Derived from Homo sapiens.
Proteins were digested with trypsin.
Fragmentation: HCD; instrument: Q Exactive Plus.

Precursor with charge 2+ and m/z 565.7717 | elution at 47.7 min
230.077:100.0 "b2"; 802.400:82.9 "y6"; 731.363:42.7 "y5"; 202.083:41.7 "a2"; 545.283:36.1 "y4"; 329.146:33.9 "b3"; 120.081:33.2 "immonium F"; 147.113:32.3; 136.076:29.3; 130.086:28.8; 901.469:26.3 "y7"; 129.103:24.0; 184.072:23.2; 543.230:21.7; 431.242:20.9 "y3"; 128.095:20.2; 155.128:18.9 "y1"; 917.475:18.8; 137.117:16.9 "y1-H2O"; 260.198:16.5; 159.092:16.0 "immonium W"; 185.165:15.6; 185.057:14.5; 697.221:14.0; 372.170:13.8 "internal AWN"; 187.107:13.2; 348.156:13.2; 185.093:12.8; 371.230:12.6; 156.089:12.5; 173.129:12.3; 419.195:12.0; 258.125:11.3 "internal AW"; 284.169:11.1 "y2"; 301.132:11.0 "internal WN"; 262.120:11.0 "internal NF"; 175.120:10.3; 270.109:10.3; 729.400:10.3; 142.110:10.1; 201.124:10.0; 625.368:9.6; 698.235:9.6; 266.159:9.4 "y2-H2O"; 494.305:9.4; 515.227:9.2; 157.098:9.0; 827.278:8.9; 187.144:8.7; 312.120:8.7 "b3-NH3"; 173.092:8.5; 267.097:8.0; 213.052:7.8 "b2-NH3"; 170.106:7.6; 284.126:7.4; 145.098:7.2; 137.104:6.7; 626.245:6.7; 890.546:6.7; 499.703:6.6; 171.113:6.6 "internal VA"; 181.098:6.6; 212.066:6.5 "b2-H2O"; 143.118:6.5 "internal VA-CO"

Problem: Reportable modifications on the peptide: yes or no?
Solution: Yes, the peptide is modified: a heavy SILAC label on K9.

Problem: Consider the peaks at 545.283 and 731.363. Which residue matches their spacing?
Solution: Peak-to-peak difference 186.080; matches tryptophan (W), residue mass 186.079.

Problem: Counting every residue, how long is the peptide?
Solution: 9 residues in total.

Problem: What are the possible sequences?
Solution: NDVAWNFEK(+8.01)
Est. probability: 0.99

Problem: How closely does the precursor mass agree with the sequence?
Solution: Since the calculated m/z is 565.7715, the error works out to +0.4 ppm.

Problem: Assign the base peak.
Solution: The peak at m/z 230.077 belongs to b2, i.e. the first 2 residues (ND), charge 1+.